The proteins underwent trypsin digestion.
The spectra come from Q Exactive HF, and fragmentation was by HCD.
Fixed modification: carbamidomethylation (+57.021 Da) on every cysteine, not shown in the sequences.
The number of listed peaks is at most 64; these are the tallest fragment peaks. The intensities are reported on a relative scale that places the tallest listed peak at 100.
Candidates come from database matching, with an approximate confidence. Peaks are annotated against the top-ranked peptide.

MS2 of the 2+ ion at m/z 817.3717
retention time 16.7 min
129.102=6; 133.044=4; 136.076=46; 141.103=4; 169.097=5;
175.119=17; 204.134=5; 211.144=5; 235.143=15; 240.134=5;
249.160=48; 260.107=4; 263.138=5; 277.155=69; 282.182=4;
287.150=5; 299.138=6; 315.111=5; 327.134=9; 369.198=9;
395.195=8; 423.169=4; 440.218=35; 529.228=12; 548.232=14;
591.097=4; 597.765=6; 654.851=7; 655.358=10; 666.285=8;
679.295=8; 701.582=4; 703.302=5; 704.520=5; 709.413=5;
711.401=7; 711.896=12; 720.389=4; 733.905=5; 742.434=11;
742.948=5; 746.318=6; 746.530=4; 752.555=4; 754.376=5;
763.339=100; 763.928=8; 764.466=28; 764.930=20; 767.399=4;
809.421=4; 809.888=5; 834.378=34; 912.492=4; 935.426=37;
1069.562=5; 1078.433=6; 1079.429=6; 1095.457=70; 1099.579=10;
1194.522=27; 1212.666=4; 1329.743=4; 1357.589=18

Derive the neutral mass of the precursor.
Taking the proton mass 1.00728 off the m/z and then multiplying by 2 gives 1632.729 Da.

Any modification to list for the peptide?
No, there is none to report.

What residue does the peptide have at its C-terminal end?
Arginine (R).

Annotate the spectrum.
| m/z | ion |
|---|---|
| 175.119 | y1 |
| 369.198 | y3 |
| 529.228 | y4 |
| 666.285 | y5 |
| 763.339 | y6 |
| 834.378 | y7 |
| 935.426 | y8 |
| 1095.457 | y9 |
| 548.232 | y9++ |
| 1194.522 | y10 |
| 597.765 | y10++ |
| 1357.589 | y11 |
| 679.295 | y11++ |
| 277.155 | b2 |
| 440.218 | b3 |
| 746.318 | y6-NH3 |
| 1078.433 | y9-NH3 |
| 249.160 | a2 |
| 141.103 | int AP-CO |
| 169.097 | int AP |
| 235.143 | int YV-CO |
| 260.107 | int VC |
| 263.138 | int YV |
| 299.138 | int YY-CO |
| 327.134 | int YY |
| 423.169 | int YVC |
| 133.044 | imm C(cam) |
| 136.076 | imm Y |
| 1079.429 | y9-NH3 iso1 |

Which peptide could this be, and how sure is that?
LYYVCTAPHCGHR
Probability: 0.99

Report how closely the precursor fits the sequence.
Calculated m/z 817.3718 implies an error of -0.1 ppm.

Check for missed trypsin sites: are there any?
It has none.

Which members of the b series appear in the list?
b2 and b3.

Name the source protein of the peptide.
DNA-directed RNA polymerase II subunit RPB9 (POLR2I, P36954), residues 110 to 122.